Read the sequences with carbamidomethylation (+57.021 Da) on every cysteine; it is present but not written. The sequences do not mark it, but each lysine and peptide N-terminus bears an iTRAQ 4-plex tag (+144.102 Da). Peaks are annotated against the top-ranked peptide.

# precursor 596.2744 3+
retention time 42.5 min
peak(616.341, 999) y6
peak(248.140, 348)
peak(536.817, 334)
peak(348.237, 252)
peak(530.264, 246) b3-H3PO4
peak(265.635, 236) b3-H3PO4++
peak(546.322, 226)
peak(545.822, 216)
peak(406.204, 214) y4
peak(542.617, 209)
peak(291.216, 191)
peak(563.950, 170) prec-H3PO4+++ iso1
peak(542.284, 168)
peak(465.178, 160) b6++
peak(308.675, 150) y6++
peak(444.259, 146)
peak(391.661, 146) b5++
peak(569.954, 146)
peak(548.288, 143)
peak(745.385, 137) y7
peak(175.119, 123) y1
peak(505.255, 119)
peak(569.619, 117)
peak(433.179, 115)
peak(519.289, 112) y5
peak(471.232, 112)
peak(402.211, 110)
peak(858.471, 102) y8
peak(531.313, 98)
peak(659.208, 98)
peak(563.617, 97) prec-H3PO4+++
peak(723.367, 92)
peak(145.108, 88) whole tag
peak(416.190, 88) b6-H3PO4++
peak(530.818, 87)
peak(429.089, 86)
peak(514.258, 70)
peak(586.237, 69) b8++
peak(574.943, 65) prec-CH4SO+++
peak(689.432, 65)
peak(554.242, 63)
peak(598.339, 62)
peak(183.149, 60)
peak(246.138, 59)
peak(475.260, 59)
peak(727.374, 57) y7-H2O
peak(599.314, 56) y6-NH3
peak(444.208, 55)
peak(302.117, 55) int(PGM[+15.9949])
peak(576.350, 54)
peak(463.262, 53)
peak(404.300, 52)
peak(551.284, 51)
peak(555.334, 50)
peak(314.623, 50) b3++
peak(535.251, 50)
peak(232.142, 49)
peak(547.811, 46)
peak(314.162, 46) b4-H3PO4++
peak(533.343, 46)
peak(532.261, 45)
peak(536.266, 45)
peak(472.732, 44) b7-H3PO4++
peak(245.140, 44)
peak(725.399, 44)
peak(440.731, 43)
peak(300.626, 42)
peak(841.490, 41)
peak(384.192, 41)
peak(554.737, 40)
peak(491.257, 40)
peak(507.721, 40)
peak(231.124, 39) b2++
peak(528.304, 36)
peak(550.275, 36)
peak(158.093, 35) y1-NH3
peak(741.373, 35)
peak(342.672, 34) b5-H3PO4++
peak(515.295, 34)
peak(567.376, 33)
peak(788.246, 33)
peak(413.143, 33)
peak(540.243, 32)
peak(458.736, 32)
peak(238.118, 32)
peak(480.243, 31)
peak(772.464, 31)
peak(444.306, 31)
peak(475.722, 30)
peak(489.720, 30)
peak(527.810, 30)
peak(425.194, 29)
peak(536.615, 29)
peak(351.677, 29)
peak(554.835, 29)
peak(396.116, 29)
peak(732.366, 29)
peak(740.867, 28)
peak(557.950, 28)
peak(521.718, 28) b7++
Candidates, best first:
- CRS[+79.9663]PGM[+15.9949]LEPLGSSR (confident)
Mods: phosphorylation on S3 and oxidation on M6
Chemical formula: C66[13C]3H120N22[15N]O26PS2
Calculated mass: 1785.8025 Da
Precursor error: -0.6 ppm
Intensity explained: 40%
Bond coverage: 9 of 13
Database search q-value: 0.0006
Observed mass: 1785.801 Da
Order taken from the database: C1-R2, P4-G5, G11-S13

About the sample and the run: The sample was sourced from Homo sapiens. Recorded for this sample: strain: HCT116; material: cells; extract: IMAC phosphopeptide enrichment; itraq mix: metastatic clone (116, 117) and non-metastatic parent clone (114, 115). For digestion, trypsin was used. Measurements were performed with LTQ Orbitrap Velos as the instrument.